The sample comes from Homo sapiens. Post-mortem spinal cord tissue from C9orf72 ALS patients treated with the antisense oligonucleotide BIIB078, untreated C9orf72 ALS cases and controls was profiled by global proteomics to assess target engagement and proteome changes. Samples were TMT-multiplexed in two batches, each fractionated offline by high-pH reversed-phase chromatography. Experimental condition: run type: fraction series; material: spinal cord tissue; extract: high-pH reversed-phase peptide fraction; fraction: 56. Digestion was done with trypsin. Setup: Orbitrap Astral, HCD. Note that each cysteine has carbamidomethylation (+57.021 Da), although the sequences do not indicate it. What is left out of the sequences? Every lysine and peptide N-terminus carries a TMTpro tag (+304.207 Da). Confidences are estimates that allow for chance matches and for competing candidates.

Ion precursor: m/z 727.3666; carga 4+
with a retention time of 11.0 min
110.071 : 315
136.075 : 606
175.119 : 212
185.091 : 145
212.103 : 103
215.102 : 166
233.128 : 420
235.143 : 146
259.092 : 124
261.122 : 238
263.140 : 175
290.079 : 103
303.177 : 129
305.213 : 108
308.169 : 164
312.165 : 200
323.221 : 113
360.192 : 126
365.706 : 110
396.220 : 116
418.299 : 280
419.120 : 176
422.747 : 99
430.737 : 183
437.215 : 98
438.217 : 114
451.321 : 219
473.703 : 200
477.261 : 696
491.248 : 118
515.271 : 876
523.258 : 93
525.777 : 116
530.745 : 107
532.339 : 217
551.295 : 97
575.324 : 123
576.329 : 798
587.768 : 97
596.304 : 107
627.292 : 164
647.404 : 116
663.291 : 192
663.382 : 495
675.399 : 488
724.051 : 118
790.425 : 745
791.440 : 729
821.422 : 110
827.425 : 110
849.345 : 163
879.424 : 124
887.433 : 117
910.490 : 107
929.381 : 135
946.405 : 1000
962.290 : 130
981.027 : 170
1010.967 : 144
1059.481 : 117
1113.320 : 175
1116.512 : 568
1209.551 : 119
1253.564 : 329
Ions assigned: 175.119 (y1 +R), 303.177 (y2 +Q), 663.291 (y5 +CAE), 849.345 (y7 +AD), 946.405 (y8 +P), 473.703 (y8++), 1059.481 (y9 +I), 1116.512 (y10 +G), 1253.564 (y11 +H), 627.292 (y11++), 879.424 (y15++), 477.261 (b2 +GD), 576.329 (b3 +V), 675.399 (b4 +V), 790.425 (b5 +D), 981.027 (b15++), 929.381 (y8-NH3), 647.404 (a4), 215.102 (internal DV), 233.128 (internal PY-CO), 235.143 (internal YV-CO), 261.122 (internal PY), 263.140 (internal YV), 308.169 (internal IHG), 360.192 (internal PYV), 437.215 (internal EIHG), 491.248 (internal VYVE), 110.071 (imm. H), 136.075 (imm. Y), 305.213 (cleaved tag)
Candidate: GDVVDPYVYVEIHGIPADCAEQR
Match confidence: 0.90
Modified residues: only the fixed ones; Formula: C122[13C]7H197N31[15N]2O41S; Precursor mass error: +4.5 ppm; Explained intensity: 59%; Cleavages seen: 13 of 22; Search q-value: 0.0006; Protein match: Inactive phospholipase C-like protein 2 (PLCL2, Q9UPR0); Position in protein: 776-798; Neutral mass: 2905.437 Da; Stretches of unproven order: G1-D2, P6-V8, Y9-I12, A17-D18, C19-E21